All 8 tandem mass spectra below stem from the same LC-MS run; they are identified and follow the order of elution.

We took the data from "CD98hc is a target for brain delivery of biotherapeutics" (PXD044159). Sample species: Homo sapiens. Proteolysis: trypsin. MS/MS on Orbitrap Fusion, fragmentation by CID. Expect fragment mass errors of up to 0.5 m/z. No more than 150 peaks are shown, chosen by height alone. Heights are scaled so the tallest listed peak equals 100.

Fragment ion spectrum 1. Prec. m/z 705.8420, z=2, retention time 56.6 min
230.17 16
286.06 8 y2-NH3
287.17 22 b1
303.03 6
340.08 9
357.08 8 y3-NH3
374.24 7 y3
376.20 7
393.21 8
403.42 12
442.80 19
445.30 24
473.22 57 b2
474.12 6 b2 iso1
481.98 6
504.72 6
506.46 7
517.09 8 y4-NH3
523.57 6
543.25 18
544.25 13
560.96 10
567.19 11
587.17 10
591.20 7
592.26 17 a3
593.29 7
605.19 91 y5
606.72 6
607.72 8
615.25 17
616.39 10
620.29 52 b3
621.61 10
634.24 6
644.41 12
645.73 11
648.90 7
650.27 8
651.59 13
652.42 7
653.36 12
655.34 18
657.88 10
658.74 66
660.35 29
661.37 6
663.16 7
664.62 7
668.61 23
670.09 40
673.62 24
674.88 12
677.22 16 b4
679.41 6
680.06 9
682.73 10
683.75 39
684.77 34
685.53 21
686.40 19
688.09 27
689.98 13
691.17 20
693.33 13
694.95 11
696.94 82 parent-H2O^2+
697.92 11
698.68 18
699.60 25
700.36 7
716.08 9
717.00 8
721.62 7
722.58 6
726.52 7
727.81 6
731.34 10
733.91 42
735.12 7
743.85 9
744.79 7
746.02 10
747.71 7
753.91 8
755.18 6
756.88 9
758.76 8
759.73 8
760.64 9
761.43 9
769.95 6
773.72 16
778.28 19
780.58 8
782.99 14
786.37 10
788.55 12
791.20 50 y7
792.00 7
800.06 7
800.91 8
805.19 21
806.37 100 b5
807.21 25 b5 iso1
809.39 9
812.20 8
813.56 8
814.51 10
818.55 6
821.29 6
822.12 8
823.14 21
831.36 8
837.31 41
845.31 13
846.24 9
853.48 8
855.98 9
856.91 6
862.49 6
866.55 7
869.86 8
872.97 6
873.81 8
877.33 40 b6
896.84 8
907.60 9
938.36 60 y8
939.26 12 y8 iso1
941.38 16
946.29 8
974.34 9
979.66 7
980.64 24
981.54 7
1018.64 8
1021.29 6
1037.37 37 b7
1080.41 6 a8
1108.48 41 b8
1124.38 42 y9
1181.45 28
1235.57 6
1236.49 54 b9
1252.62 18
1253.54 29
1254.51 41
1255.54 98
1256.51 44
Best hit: (tmt)-GWFGEAC(cam)AQR, firm
Formula: C59[13C]4H92N17[15N]O17S; Order not shown by the fragments: none

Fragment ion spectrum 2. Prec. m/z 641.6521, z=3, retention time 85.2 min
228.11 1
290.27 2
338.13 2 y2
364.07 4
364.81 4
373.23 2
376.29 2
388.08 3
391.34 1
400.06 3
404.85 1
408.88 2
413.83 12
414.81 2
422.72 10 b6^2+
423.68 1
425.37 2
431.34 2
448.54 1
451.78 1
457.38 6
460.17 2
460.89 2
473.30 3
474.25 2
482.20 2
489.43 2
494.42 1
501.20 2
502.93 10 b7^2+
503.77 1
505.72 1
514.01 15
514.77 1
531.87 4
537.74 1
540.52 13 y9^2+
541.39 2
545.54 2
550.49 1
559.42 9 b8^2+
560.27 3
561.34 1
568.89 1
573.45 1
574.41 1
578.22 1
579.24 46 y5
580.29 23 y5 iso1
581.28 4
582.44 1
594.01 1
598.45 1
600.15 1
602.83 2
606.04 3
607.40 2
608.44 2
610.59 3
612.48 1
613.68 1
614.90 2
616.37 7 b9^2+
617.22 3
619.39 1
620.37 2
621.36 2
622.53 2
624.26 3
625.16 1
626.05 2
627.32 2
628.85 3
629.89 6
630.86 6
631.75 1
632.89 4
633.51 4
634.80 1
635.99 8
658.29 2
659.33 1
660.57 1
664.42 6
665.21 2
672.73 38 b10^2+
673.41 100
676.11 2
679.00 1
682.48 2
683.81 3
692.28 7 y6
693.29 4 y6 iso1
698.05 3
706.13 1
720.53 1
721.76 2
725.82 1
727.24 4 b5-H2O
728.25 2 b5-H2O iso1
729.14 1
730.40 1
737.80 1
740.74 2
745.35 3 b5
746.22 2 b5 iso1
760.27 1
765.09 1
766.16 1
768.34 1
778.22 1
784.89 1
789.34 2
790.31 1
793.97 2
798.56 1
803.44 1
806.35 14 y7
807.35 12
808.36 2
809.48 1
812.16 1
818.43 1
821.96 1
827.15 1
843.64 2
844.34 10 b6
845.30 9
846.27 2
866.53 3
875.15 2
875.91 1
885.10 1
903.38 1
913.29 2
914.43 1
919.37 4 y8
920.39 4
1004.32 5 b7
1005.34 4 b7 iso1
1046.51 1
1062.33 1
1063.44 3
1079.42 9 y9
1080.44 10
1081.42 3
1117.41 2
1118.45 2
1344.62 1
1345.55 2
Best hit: (tmt)-C(cam)GPNSVC(cam)INLPGSYR, firm
Formula: C78[13C]4H132N23[15N]O25S2; Order not shown by the fragments: C1-S5, P11-S13, Y14-R15

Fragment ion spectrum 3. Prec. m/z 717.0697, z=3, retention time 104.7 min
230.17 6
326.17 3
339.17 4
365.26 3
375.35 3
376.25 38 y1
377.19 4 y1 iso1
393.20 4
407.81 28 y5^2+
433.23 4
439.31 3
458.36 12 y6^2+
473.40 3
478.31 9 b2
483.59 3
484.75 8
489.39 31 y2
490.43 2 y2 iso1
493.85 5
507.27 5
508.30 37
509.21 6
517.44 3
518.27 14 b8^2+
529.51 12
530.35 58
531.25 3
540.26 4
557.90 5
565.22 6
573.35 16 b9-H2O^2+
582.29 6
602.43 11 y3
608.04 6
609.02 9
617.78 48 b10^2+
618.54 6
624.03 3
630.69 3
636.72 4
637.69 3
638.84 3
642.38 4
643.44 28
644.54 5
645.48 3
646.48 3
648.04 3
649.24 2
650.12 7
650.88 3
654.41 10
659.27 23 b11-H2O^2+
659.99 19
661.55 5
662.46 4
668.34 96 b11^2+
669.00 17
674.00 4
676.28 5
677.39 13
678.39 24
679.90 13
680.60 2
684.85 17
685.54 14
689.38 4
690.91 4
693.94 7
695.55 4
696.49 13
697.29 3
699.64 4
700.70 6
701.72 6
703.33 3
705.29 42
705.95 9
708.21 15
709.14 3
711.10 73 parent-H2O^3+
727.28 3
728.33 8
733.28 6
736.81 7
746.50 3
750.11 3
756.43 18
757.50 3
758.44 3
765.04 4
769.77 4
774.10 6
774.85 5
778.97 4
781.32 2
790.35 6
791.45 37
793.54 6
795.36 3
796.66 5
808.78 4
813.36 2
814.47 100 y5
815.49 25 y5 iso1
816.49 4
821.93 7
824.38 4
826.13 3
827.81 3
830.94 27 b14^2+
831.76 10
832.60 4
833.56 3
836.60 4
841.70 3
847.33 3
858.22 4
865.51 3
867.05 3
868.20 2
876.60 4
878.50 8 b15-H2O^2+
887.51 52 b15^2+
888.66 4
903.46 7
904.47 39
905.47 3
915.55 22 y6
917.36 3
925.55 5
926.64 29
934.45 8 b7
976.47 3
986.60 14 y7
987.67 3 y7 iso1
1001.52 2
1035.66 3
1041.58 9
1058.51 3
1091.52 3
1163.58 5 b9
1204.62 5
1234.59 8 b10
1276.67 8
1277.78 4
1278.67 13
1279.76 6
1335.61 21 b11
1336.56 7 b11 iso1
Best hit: (tmt)-TFPSASNTQATPDLLK(tmt), firm
Formula: C90[13C]8H159N21[15N]2O30; Order not shown by the fragments: T1-F2, P3-N7, P12-D13

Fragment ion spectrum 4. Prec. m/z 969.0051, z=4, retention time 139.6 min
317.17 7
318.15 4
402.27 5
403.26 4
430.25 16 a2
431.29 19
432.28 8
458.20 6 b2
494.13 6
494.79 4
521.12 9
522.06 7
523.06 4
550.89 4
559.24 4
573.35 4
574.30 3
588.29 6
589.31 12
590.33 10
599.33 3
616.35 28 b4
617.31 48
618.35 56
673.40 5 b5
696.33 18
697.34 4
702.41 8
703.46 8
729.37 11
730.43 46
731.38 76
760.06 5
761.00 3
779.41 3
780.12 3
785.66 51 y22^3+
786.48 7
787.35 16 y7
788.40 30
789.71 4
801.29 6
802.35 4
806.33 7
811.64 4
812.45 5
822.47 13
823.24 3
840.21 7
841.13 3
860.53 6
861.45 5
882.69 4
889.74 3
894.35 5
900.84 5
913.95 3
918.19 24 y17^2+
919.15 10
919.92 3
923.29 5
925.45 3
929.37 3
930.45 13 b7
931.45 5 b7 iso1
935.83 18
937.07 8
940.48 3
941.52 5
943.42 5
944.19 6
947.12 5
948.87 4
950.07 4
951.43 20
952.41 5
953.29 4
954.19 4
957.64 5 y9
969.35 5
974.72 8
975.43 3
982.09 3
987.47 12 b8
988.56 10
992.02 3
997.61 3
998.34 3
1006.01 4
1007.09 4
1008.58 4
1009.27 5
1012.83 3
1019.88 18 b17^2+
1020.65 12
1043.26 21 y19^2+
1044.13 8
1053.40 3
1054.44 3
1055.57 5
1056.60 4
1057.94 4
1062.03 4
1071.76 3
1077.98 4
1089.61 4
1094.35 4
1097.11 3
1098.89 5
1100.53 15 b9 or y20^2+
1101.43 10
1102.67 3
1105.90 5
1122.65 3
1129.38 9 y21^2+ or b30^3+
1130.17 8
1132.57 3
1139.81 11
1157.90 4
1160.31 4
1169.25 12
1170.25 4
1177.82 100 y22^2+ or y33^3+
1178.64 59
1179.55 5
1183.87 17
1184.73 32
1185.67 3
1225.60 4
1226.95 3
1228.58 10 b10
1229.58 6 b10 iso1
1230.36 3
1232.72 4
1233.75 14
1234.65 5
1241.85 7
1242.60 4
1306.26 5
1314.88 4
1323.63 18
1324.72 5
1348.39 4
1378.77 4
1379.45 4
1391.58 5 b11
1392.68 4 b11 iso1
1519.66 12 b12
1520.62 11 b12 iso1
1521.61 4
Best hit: (tmt)-LDTGGQEGLQYQPGDHIGVC(cam)PPNRPGLVEALLSR, firm
Formula: C165[13C]4H271N48[15N]O53S; Order not shown by the fragments: L1-D2, T3-G4, Q6-E7, L9-Q10, P13-D15, H16-I17, G18-P25, G26-L27, V28-R34

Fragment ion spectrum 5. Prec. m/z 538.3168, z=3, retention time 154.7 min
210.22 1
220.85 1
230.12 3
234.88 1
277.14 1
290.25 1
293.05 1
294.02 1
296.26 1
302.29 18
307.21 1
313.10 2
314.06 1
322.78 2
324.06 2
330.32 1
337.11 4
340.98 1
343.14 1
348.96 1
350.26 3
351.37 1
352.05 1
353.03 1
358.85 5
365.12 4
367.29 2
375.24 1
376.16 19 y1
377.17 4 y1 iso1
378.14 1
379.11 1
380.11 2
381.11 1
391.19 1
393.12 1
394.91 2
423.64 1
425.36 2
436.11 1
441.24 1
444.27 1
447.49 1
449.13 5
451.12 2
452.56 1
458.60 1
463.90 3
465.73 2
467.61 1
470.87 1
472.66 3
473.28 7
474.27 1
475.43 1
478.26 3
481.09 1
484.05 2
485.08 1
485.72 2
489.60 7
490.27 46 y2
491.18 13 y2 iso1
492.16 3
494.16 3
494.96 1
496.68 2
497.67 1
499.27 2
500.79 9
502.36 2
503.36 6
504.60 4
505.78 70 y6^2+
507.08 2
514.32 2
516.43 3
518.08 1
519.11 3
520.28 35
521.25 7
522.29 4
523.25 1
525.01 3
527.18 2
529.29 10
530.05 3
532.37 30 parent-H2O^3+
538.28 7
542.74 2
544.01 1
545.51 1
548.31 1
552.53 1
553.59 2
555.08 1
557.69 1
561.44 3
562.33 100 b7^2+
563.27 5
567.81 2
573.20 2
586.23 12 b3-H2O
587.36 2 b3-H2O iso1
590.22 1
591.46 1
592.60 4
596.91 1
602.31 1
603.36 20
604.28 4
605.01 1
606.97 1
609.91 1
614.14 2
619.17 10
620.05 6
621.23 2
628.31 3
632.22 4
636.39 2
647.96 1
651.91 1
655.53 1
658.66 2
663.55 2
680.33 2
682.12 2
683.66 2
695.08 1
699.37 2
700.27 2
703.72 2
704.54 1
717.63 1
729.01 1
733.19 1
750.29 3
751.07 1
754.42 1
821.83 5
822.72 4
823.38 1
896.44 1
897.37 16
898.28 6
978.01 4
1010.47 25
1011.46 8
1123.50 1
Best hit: (tmt)-ENMLHLRNK(tmt), good
Formula: C64[13C]8H123N19[15N]2O18S; Order not shown by the fragments: E1-M3, L4-R7

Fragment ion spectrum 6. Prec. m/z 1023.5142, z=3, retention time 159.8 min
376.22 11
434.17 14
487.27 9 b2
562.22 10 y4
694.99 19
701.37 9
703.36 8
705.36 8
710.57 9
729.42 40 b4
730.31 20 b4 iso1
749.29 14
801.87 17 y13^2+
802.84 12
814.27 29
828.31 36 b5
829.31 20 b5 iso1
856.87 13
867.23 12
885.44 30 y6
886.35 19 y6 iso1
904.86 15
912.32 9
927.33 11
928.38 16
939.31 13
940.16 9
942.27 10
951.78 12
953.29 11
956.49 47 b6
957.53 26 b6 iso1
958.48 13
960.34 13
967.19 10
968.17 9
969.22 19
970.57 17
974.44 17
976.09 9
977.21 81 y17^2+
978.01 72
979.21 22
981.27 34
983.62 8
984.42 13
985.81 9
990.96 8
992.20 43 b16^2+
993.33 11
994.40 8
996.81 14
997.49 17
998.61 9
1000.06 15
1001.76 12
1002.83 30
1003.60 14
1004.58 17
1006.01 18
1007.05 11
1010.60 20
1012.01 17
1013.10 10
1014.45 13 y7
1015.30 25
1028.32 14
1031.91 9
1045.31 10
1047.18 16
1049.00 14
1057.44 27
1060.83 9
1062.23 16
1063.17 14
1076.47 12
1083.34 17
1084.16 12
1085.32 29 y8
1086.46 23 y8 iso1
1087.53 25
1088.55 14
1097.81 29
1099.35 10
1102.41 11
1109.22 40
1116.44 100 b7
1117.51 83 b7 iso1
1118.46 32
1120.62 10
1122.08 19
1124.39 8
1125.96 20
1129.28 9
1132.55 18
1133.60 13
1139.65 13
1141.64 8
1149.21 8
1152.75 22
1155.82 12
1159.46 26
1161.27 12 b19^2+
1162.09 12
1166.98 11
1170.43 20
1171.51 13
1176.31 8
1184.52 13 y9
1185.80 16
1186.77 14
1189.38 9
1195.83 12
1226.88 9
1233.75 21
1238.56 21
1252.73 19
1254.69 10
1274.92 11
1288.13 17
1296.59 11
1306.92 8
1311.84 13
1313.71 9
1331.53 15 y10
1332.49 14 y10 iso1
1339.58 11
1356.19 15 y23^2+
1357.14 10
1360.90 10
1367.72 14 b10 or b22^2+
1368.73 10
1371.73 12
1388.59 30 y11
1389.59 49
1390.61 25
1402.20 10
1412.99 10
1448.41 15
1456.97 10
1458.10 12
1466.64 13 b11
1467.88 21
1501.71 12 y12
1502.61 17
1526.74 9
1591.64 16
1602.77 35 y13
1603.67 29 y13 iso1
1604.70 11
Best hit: (tmt)-QELEVQC(cam)PPGVTIGFVAEHWNLC(cam)R, firm
Formula: C133[13C]4H211N36[15N]O39S2; Order not shown by the fragments: L3-E4, P8-V11, N21-R24

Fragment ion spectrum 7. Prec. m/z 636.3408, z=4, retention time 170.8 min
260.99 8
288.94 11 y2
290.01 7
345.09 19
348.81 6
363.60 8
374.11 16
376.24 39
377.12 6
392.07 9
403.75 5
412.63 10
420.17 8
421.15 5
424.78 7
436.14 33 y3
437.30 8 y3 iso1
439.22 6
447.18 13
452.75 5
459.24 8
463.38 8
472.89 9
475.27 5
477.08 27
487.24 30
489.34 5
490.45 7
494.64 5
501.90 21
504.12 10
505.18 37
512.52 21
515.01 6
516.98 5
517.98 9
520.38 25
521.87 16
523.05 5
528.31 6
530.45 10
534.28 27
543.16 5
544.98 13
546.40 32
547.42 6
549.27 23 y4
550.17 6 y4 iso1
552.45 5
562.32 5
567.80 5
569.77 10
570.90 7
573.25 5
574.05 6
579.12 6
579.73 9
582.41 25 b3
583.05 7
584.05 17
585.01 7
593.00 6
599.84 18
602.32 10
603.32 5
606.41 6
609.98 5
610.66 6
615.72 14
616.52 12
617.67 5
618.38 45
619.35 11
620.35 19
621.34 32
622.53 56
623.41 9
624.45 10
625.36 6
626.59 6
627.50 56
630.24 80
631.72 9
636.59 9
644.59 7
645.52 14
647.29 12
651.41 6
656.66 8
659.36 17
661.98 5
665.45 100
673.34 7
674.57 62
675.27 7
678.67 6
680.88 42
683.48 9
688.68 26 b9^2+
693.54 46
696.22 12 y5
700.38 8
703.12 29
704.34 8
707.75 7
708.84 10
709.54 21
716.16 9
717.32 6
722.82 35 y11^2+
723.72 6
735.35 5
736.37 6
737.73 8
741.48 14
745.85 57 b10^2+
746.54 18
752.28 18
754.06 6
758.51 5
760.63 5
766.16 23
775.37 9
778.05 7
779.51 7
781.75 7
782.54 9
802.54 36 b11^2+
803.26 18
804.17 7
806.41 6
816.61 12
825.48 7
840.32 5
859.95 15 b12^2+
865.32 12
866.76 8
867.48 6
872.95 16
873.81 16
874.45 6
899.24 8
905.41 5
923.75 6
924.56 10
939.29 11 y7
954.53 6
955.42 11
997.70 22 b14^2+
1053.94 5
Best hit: (tmt)-RPVLFQEYLDIDQM(ox)IFNR, firm
Formula: C113[13C]4H181N28[15N]O32S; Order not shown by the fragments: R1-V3, L4-E7, Y8-L9, N17-R18

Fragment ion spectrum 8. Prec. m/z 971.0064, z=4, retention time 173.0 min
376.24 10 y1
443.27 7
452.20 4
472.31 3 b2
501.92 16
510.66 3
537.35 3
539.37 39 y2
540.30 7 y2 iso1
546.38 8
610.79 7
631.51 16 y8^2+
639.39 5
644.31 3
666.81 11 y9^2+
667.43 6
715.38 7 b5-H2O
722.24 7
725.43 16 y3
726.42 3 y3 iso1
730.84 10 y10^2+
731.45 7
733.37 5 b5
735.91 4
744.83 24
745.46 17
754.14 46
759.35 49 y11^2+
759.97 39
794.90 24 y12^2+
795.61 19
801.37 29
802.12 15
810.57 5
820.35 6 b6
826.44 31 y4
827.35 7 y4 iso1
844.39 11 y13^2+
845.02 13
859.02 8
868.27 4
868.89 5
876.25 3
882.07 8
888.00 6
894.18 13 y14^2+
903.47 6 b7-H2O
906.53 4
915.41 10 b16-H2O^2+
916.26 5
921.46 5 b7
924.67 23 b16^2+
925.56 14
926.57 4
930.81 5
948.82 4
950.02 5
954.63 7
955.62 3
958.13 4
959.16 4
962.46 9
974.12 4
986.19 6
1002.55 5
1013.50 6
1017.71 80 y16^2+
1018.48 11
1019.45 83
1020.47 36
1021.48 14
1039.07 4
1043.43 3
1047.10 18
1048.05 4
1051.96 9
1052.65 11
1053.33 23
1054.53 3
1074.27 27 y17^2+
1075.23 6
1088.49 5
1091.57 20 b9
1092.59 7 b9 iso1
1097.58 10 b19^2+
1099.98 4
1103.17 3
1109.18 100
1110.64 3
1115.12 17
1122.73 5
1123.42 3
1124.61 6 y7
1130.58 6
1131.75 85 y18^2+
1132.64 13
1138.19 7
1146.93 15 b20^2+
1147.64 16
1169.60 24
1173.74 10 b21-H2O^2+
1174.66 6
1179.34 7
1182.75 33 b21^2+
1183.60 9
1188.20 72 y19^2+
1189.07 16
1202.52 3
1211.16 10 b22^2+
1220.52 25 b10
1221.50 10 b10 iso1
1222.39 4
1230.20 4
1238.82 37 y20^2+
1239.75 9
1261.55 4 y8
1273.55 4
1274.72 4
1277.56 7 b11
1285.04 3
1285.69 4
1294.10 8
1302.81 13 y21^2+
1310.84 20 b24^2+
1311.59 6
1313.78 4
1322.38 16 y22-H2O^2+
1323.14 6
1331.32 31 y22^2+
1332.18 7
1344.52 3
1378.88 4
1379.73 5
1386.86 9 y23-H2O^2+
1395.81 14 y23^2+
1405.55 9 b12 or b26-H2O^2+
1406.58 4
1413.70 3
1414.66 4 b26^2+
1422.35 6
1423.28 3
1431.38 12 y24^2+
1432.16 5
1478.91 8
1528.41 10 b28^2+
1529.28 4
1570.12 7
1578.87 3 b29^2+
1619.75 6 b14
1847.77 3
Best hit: (tmt)-IESSSSTVAEGQTLDLSC(cam)VVAGQAHAQVTWYK(tmt), good
Formula: C163[13C]8H272N42[15N]2O56S; Order not shown by the fragments: I1-E2, S17-C18, Q27-V28